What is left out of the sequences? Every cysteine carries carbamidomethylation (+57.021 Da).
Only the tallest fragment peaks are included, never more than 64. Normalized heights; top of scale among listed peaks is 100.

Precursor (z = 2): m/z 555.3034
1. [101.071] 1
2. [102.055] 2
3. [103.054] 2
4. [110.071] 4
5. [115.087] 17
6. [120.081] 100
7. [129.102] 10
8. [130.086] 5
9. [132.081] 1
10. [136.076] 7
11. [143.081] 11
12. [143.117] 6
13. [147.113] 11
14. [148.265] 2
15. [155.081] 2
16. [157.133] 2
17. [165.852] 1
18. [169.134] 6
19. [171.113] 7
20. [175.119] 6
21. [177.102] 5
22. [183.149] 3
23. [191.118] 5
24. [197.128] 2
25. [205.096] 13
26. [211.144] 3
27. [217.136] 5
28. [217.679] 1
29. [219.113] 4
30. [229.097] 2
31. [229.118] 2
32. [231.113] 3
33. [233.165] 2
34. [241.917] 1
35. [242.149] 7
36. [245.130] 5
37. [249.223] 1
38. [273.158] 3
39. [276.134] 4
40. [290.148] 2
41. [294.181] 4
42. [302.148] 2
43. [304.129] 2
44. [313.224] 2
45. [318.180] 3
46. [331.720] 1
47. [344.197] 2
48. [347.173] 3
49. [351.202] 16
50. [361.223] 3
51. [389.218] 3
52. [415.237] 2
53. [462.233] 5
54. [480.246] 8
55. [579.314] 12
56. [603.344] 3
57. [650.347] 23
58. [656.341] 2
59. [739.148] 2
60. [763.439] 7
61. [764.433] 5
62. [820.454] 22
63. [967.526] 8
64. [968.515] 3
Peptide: AAFGLAVEGFK
Reliability: firm
Formula: C53H80N12O14 | Calculated mass: 1108.5917 Da | Mass error: +0.5 ppm | Explained intensity: 78% | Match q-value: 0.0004 | Protein: Succinate dehydrogenase [ubiquinone] flavoprotein subunit, mitochondrial (DASC09_063460, A0AAV5QX09) | Protein positions: 73-83 | Precursor neutral mass: 1108.592 Da | Residues whose order the peaks leave open: none
Peak annotations:
1. [101.071] 1 ?
2. [102.055] 2 Imm-E
3. [103.054] 2 ?
4. [110.071] 4 ?
5. [115.087] 17 a_2
6. [120.081] 100 Imm-F
7. [129.102] 10 y_1-H2O
8. [130.086] 5 y_1-NH3
9. [132.081] 1 ?
10. [136.076] 7 ?
11. [143.081] 11 b_2
12. [143.117] 6 internal GL-CO
13. [147.113] 11 y_1
14. [148.265] 2 ?
15. [155.081] 2 ?
16. [157.133] 2 ?
17. [165.852] 1 ?
18. [169.134] 6 ?
19. [171.113] 7 internal GL
20. [175.119] 6 ?
21. [177.102] 5 internal FG-CO
22. [183.149] 3 ?
23. [191.118] 5 internal AF-CO
24. [197.128] 2 ?
25. [205.096] 13 internal FG
26. [211.144] 3 ?
27. [217.136] 5 ?
28. [217.679] 1 ?
29. [219.113] 4 internal AF
30. [229.097] 2 ?
31. [229.118] 2 internal VE
32. [231.113] 3 ?
33. [233.165] 2 ?
34. [241.917] 1 ?
35. [242.149] 7 internal GLA
36. [245.130] 5 ?
37. [249.223] 1 ?
38. [273.158] 3 ?
39. [276.134] 4 internal AFG
40. [290.148] 2 b_3
41. [294.181] 4 y_2
42. [302.148] 2 ?
43. [304.129] 2 ?
44. [313.224] 2 ?
45. [318.180] 3 internal FGL
46. [331.720] 1 ?
47. [344.197] 2 ?
48. [347.173] 3 b_4
49. [351.202] 16 y_3
50. [361.223] 3 ?
51. [389.218] 3 internal AFGL
52. [415.237] 2 ?
53. [462.233] 5 y_4-H2O
54. [480.246] 8 y_4
55. [579.314] 12 y_5
56. [603.344] 3 ?
57. [650.347] 23 y_6
58. [656.341] 2 ?
59. [739.148] 2 ?
60. [763.439] 7 y_7
61. [764.433] 5 ?
62. [820.454] 22 y_8
63. [967.526] 8 y_9
64. [968.515] 3 ?

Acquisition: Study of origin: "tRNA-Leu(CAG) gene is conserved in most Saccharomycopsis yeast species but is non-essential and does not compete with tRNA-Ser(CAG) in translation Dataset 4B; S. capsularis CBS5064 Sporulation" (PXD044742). This one is from Saccharomycopsis capsularis. The study asks whether the conserved tRNA-Leu(CAG) gene of Saccharomycopsis yeasts causes CUG codons to be read as leucine as well as serine, particularly in meiosis and sporulation genes. This dataset holds shotgun proteomics of sporulating Saccharomycopsis capsularis strain CBS 5064 cultures, searched for CUG-site amino acid identity. Sample details: strain: CBS 5064; material: cells; treatment: sporulation conditions; medium: YM agar; time: 24 days at 25 °C. Protein cleavage by trypsin. Mass spectrometer: Q Exactive. Fragmentation method: HCD.